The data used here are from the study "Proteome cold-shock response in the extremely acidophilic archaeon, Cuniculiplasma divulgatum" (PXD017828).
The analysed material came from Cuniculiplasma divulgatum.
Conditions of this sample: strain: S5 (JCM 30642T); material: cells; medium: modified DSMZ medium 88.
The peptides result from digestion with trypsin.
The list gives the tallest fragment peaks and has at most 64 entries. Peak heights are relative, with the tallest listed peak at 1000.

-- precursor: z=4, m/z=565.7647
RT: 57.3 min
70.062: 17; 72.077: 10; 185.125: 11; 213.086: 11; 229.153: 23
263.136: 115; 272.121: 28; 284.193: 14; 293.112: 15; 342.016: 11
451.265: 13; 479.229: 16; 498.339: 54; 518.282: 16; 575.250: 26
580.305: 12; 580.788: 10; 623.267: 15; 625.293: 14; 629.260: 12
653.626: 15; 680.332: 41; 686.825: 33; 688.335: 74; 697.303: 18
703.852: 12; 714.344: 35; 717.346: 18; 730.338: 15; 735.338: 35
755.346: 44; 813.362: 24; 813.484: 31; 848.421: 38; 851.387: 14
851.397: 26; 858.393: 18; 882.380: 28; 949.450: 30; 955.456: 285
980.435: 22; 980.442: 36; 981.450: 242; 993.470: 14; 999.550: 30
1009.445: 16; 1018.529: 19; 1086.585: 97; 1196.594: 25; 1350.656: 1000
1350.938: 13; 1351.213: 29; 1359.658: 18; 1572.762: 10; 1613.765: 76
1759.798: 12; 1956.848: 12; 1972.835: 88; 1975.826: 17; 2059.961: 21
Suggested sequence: DKYDTMFYVDDAHGEGVLGK (weak, 60%)
Peak labels: 623.267 b5; 680.332 y13^2; 1196.594 y12; 1359.658 y13